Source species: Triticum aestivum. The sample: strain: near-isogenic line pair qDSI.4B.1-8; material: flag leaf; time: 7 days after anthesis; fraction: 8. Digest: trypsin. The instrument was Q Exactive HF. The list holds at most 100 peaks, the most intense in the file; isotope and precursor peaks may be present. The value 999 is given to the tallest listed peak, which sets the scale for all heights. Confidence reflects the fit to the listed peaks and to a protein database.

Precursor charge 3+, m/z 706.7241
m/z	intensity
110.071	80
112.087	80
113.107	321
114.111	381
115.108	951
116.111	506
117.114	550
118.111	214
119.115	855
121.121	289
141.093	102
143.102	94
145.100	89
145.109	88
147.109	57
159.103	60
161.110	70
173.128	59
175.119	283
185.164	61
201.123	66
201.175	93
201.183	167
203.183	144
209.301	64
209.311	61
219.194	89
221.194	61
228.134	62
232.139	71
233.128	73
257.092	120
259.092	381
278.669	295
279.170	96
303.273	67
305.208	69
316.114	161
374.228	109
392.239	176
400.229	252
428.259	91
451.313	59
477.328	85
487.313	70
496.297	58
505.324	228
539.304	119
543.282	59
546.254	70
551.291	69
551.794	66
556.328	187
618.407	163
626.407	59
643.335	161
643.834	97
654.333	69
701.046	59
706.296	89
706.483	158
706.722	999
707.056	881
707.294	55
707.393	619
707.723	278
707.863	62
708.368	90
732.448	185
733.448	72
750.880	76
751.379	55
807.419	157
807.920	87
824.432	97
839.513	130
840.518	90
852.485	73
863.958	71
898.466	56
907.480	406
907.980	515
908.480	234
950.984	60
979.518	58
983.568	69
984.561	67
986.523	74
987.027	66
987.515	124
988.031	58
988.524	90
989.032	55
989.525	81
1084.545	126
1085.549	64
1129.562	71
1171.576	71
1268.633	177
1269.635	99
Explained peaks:
y1 +R: 175.119
y3 +PQ: 400.229
y4 +R: 556.328
y4^2: 278.669
y9^2: 551.291
y11^2 +PS: 643.335
y13^2 +NT: 750.880
y14^2 +L: 807.419
y15^2 +L: 863.958
b1 +(+304.21)-S: 392.239
b2 +L: 505.324
b3 +L: 618.407
b4 +N: 732.448
y4-NH3: 539.304
y5-NH3: 654.333
y7-NH3: 824.432
y8-H2O: 986.523
y8-NH3: 987.515
y9-NH3: 1084.545
y10-NH3: 1171.576
y11-NH3: 1268.633
b2-H2O: 487.313
a2: 477.328
precursor-NH3^3: 701.046
precursor^3: 706.722
int LN: 228.134
int PYGID: 546.254
imm. R-NH3: 112.087
intact tag: 305.208
reporter ion: 113.107
reporter ion: 114.111
reporter ion: 115.108
reporter ion: 116.111
reporter ion: 117.114
reporter ion: 118.111
reporter ion: 119.115
reporter ion: 121.121
y4^2+i: 279.170
y9^2+i: 551.794
y11^2+i: 643.834
precursor^3+i: 707.056
precursor^3+2i: 707.393
precursor^3+3i: 707.723
b4+i: 733.448
y13^2+i: 751.379
y14^2+i: 807.920
y8-NH3+i: 988.524
y8-NH3+2i: 989.525
y9-NH3+i: 1085.549
y11-NH3+i: 1269.635
First choice: (+304.21)-SLLNTPSPYGIDRPQR 99%
Formula: C86[13C]7H152N27[15N]O28
Precursor mass error: -1.5 ppm
Matched intensity: 68%
Cleavages seen: 9 of 15
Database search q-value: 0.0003
Observed mass: 2117.150 Da